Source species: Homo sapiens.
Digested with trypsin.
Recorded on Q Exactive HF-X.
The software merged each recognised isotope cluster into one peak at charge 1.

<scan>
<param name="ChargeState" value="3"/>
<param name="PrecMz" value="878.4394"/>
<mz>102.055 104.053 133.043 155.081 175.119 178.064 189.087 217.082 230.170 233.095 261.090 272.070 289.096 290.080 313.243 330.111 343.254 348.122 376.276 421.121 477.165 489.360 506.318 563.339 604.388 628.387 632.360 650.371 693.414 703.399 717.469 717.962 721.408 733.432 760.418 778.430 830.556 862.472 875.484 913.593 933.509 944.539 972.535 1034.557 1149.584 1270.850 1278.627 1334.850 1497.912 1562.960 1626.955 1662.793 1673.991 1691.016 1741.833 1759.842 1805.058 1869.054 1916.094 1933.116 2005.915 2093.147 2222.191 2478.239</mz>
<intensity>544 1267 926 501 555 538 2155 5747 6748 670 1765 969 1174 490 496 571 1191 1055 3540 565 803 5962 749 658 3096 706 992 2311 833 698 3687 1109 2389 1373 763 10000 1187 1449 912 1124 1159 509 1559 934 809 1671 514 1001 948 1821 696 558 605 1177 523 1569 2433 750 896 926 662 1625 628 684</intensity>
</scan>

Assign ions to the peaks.
376.276 -> y1 | 489.360 -> y2 | 604.388 -> y3 | 717.469 -> y4 | 830.556 -> y5 | 1334.850 -> y7 | 1497.912 -> y8 | 1626.955 -> y9 | 1869.054 -> y11 | 217.082 -> b2 | 348.122 -> b3 | 477.165 -> b4 | 913.593 -> y6-CH4SO | 1270.850 -> y7-CH4SO | 1562.960 -> y9-CH4SO | 1691.016 -> y10-CH4SO | 1805.058 -> y11-CH4SO | 1933.116 -> y12-CH4SO | 2093.147 -> y13-CH4SO | 2222.191 -> y14-CH4SO | 330.111 -> b3-H2O | 189.087 -> a2 | 421.121 -> internal MEC[+57.0215] | 632.360 -> internal EYK[+229.1629]-H2O | 650.371 -> internal EYK[+229.1629] | 778.430 -> internal QEYK[+229.1629] | 102.055 -> imm. E | 104.053 -> imm. M | 133.043 -> imm. C(cam) | 230.170 -> cleaved tag

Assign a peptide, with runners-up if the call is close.
SEMEC[+57.0215]QNQEYK[+229.1629]M[+15.9949]LLDIK[+229.1629]
ID confidence: 99%